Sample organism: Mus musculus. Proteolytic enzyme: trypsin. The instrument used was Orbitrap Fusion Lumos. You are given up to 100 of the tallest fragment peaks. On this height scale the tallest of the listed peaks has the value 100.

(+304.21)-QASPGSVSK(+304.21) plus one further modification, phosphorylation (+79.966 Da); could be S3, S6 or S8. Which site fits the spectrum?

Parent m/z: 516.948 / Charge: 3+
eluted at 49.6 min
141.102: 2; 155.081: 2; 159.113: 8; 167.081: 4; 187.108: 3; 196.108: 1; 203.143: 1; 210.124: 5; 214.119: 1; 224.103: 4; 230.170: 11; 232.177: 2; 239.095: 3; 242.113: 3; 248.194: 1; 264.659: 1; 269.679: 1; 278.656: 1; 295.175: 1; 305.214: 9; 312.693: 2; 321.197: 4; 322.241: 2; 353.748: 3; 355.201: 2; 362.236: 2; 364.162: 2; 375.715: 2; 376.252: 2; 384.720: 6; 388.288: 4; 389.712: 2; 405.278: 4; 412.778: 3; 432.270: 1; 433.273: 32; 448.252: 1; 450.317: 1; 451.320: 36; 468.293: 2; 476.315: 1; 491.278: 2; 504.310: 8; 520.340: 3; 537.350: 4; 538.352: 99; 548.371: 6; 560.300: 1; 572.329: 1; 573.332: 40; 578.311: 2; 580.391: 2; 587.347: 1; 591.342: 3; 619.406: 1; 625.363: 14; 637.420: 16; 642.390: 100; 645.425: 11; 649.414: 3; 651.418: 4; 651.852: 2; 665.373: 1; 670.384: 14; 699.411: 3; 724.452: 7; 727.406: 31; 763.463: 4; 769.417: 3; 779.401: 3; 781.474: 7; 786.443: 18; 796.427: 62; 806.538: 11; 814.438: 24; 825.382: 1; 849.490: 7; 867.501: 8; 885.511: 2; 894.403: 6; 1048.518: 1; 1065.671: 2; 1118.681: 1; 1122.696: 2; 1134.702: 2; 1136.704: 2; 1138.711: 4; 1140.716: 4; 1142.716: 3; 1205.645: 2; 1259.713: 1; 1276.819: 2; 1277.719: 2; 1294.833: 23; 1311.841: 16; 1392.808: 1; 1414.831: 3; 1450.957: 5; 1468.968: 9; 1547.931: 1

The modification is on S3: (+304.21)-QAS(+79.97)PGSVSK(+304.21). y4 at 724.452, y5 at 781.474 and b5 at 825.382 can be matched with the modification on S3, but not with it on S6. Supporting ion data: y2 at 538.352, y3 at 637.420 and y4 at 724.452. Fit: S3, not S8.

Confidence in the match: almost certain, 99%
Ions assigned:
  451.32 y1
  538.35 y2
  269.68 y2++
  637.42 y3
  724.45 y4
  781.47 y5
  433.27 b1
  504.31 b2
  825.38 b5
  520.34 y2-H2O
  619.41 y3-H2O
  763.46 y5-H2O
  573.33 b3-H3PO4
  670.38 b4-H3PO4
  727.41 b5-H3PO4
  814.44 b6-H3PO4
  894.40 b6-H2O
  405.28 a1
  476.32 a2
  155.08 internal-PG
  159.11 internal-SV-CO
  187.11 internal-SV
  224.10 internal-PGS-H2O
  242.11 internal-PGS
  305.21 cleaved tag